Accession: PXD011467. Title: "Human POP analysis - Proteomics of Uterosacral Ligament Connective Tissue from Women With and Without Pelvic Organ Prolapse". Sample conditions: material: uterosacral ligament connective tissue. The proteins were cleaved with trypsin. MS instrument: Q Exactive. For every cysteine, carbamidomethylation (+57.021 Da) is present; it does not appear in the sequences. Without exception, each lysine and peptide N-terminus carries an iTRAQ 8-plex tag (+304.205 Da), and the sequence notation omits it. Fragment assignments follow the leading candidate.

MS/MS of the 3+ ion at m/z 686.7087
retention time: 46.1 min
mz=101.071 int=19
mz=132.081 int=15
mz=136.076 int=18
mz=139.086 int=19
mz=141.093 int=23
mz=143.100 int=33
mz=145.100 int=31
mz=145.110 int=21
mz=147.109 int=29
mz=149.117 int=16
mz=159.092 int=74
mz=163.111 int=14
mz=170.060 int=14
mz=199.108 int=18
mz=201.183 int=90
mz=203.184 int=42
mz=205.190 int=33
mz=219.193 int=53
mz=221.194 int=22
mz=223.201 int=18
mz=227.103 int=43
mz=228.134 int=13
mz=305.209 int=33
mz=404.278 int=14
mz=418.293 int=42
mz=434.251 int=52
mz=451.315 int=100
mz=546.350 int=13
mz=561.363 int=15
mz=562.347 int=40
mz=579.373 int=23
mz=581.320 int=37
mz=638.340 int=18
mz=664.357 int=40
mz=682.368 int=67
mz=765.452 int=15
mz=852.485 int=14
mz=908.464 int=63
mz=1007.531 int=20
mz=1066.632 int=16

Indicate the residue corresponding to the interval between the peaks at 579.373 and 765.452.
Gap of 186.079 observed, consistent with residue mass 186.079 for tryptophan (W).

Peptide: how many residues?
It contains 12 residues.

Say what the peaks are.
101.071 (imm Q), 159.092 (imm W), 199.108 (internal-TP), 227.103 (internal-PE), 228.134 (internal-VQ), 305.209 (whole tag), 434.251 (b1), 451.315 (y1), 561.363 (y2-H2O), 562.347 (y2-NH3), 579.373 (y2), 581.320 (b2), 664.357 (b3-H2O), 682.368 (b3), 765.452 (y3), 852.485 (y4), 908.464 (b5), 1007.531 (b6)

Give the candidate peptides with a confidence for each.
EFTPEVQASWQK 0.99

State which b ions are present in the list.
b1, b2, b3, b5 and b6.

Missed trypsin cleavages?
No missed cleavages.